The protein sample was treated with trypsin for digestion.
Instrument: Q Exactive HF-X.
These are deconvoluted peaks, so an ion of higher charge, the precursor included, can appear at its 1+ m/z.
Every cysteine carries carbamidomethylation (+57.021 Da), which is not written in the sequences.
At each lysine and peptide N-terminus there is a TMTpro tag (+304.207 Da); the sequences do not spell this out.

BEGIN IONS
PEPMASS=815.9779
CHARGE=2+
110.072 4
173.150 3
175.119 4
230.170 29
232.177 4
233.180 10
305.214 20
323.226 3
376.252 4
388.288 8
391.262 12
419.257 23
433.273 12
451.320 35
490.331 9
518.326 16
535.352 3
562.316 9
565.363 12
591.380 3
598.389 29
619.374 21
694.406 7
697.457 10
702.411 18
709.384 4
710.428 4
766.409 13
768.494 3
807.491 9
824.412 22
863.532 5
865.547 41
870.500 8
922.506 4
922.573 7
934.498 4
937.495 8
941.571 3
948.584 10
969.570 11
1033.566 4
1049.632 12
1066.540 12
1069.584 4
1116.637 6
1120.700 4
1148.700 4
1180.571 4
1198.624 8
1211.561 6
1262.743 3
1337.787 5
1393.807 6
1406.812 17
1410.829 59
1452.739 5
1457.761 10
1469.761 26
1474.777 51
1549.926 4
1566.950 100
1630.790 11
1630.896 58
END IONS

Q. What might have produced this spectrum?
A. NVTM[Oxidation]PAVFK
Confidence: high

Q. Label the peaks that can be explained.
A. 305.214 [intact tag] | 391.262 [a1] | 419.257 [b1] | 433.273 [y5++] | 451.320 [y1] | 490.331 [a2] | 518.326 [b2] | 591.380 [a3] | 598.389 [y2] | 619.374 [b3] | 697.457 [y3] | 702.411 [b4-CH4SO] | 766.409 [b4] | 768.494 [y4] | 865.547 [y5] | 870.500 [b6-CH4SO] | 934.498 [b6] | 948.584 [y6-CH4SO] | 969.570 [b7-CH4SO] | 1033.566 [b7] | 1049.632 [y7-CH4SO] | 1116.637 [b8-CH4SO] | 1148.700 [y8-CH4SO]

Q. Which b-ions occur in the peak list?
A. b1, b2, b3, b4, b6 and b7.

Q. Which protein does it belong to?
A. 60S ribosomal protein L4 (RPL4, A0A9F2MVS3), residues 31 to 39.

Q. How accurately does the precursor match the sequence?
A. With a calculated m/z of 815.9777, the error comes to +0.2 ppm.

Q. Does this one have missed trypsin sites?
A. No, none.